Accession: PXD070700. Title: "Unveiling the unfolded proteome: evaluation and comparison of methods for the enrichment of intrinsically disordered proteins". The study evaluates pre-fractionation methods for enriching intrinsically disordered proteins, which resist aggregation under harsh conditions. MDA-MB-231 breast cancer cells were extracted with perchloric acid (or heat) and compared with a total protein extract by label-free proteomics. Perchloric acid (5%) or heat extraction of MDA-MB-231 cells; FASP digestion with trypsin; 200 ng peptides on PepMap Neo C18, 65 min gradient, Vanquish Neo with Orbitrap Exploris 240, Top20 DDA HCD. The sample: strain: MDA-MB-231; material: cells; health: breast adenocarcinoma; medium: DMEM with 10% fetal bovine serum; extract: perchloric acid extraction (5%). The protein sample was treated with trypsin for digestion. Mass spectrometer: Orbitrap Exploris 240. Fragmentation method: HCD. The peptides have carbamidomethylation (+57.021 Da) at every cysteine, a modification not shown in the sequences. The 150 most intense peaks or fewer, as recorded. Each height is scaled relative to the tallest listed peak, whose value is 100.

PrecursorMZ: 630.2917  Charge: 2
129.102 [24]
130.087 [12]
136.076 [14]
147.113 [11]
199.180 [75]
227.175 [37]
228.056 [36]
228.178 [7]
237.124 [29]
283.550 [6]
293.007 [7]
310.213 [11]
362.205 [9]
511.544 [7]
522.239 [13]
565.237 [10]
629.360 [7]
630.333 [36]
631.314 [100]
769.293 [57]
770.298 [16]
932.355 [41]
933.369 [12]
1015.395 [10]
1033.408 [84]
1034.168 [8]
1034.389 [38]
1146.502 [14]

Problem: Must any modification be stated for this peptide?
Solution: None.

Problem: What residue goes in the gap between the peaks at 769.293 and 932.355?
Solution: Measured gap 163.062 versus residue mass 163.063: a match to tyrosine (Y).

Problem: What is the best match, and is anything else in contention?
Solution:
1. ILTYSCCSQK [0.99]

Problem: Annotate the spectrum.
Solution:
y1 +K: 147.113
y3 +SQ: 362.205
y4 +C: 522.239
y6 +SC: 769.293
y7 +Y: 932.355
y8 +T: 1033.408
y9 +L: 1146.502
b2 +IL: 227.175
y1-H2O: 129.102
y1-NH3: 130.087
y8-H2O: 1015.395
y9-NH3²⁺: 565.237
b3-H2O: 310.213
a2: 199.180
Y immonium: 136.076
b2+i: 228.178
y6+i: 770.298

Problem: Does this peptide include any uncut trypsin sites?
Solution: Zero.

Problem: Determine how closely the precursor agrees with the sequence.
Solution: Compared with the calculated m/z (630.2916), the error amounts to +0.2 ppm.

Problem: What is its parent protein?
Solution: Solute carrier family 15 member 4 (SLC15A4, Q8N697), residues 263 to 272.

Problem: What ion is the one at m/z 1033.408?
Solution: Peak m/z 1033.408 -> y8: the last 8 residues (TYSCCSQK), charge 1+.